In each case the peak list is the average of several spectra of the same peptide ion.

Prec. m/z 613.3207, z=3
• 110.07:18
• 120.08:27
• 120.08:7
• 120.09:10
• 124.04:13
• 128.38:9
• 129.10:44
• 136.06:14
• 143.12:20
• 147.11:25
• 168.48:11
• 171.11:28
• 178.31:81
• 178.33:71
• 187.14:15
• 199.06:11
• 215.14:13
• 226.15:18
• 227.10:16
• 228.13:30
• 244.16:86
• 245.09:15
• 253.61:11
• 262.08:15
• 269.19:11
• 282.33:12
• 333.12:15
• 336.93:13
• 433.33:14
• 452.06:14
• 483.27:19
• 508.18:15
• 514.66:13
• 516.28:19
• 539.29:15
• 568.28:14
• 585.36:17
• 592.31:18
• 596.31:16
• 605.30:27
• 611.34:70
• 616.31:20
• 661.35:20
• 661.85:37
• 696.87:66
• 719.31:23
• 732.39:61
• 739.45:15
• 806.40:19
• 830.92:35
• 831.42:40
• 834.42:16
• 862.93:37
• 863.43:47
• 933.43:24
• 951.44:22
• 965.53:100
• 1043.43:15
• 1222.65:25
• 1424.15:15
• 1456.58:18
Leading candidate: LGGM[Oxidation]AAVEQPEKPAAQPK - almost certain
PTMs: oxidation on M4
Chemical formula: C79H132N22O26S
Calculated mass: 1836.9404 Da
Matched intensity: 56%
Protein: Small ribosomal subunit protein uS3 (rpsC, P0A7V3)
Position in protein: 208-225
Order not fixed by the main ion series: E8-Q9, P10-E11, P13-Q16
Marked peaks:
• 110.07:18 [none]
• 120.08:27 [none]
• 120.08:7 [none]
• 120.09:10 [none]
• 124.04:13 [none]
• 128.38:9 [none]
• 129.10:44 [y1-H2O+]
• 136.06:14 [none]
• 143.12:20 [a2+]
• 147.11:25 [y1+]
• 168.48:11 [none]
• 171.11:28 [b2+]
• 178.31:81 [none]
• 178.33:71 [none]
• 187.14:15 [none]
• 199.06:11 [none]
• 215.14:13 [none]
• 226.15:18 [y2-H2O+]
• 227.10:16 [int. PE]
• 228.13:30 [b3+]
• 244.16:86 [y2+]
• 245.09:15 [none]
• 253.61:11 [none]
• 262.08:15 [int. GGM[Oxidation]]
• 269.19:11 [none]
• 282.33:12 [none]
• 333.12:15 [int. GGM[Oxidation]A]
• 336.93:13 [none]
• 433.33:14 [none]
• 452.06:14 [none]
• 483.27:19 [y9++]
• 508.18:15 [none]
• 514.66:13 [none]
• 516.28:19 [none]
• 539.29:15 [none]
• 568.28:14 [none]
• 585.36:17 [none]
• 592.31:18 [none]
• 596.31:16 [none]
• 605.30:27 [b12-H2O++]
• 611.34:70 [y6+]
• 616.31:20 [b7+]
• 661.35:20 [y12++]
• 661.85:37 [none]
• 696.87:66 [y13++]
• 719.31:23 [none]
• 732.39:61 [y14++]
• 739.45:15 [y7+]
• 806.40:19 [none]
• 830.92:35 [y17-CH4SO++]
• 831.42:40 [y17-CH4SO++ 13C]
• 834.42:16 [y16++]
• 862.93:37 [y17++]
• 863.43:47 [y17++ 13C]
• 933.43:24 [none]
• 951.44:22 [none]
• 965.53:100 [y9+]
• 1043.43:15 [none]
• 1222.65:25 [y11+]
• 1424.15:15 [none]
• 1456.58:18 [none]

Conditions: Sample from Escherichia coli. How were the ions fragmented? By HCD.